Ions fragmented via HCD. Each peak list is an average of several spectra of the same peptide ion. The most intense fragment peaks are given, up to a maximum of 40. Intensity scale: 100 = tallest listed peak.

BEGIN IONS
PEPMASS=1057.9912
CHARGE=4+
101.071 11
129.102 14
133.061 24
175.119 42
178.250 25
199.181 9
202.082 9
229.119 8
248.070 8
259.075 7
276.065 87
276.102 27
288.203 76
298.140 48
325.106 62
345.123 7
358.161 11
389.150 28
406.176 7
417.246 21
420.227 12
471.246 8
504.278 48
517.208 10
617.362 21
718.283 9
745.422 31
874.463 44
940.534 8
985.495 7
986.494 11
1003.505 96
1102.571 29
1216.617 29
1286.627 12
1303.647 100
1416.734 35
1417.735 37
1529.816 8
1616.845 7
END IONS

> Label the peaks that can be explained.
101.07 Q immonium
175.12 y(1)
202.08 int NS
229.12 int VE
248.07 a(2)
276.07 b(2)
276.10 int QM(ox)
288.20 y(2)
358.16 int VEE
389.15 b(3)
417.25 y(3)
504.28 y(4)
517.21 b(4)
617.36 y(5)
718.28 b(6)
745.42 y(6)
874.46 y(7)
985.50 y(8)-18
1003.51 y(8)
1102.57 y(9)
1216.62 y(10)
1286.63 y(11)-17
1303.65 y(11)
1416.73 y(12)
1417.74 y(12) isotope
1529.82 y(13)
1616.85 y(14)

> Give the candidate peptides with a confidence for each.
DC(cam)LQNSLC(cam)EAEDRFGTELAQM(ox)QSLISNVEEQLSEIR, probability 0.99

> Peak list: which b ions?
b2, b3, b4 and b6.

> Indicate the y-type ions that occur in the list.
y1, y2, y3, y4, y5, y6, y7, y8, y9, y10, y11, y12, y13 and y14.

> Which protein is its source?
Keratin, type I cuticular Ha8 (KRT38, O76015), residues 342 to 377.